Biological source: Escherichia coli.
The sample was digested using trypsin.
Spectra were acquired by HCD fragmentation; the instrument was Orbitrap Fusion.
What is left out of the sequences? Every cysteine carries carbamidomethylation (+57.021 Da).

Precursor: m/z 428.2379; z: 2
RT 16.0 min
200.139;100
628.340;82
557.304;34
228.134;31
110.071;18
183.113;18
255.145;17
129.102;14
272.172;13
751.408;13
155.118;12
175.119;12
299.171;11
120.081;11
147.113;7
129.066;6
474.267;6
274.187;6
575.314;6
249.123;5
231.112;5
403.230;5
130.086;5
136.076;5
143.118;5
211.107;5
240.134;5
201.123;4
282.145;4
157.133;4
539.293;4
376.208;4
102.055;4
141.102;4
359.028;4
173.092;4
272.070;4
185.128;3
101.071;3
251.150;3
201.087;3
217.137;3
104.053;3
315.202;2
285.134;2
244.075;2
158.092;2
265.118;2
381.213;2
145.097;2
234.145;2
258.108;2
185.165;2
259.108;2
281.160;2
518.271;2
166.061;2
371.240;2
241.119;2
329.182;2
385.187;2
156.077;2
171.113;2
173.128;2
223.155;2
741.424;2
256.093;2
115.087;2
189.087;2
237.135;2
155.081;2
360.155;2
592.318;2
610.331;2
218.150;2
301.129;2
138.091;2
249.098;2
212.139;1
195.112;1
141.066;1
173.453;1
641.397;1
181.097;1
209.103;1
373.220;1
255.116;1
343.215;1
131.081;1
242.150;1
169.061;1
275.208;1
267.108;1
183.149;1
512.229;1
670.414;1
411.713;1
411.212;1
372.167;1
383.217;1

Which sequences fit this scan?
NLAEGVPR 99%

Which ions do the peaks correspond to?
y1	175.119
y2	272.172
y3	371.240
y5	557.304
y6	628.340
y7	741.424
b2	228.134
b3	299.171
y1-NH3	158.092
y2-NH3	255.145
y5-H2O	539.293
y6-H2O	610.331
b2-NH3	211.107
b3-H2O	281.160
b3-NH3	282.145
a2	200.139
int. LA-CO	157.133
int. AE-CO	173.092
int. LA	185.128
int. AE	201.087
int. AEG	258.108
imm. E	102.055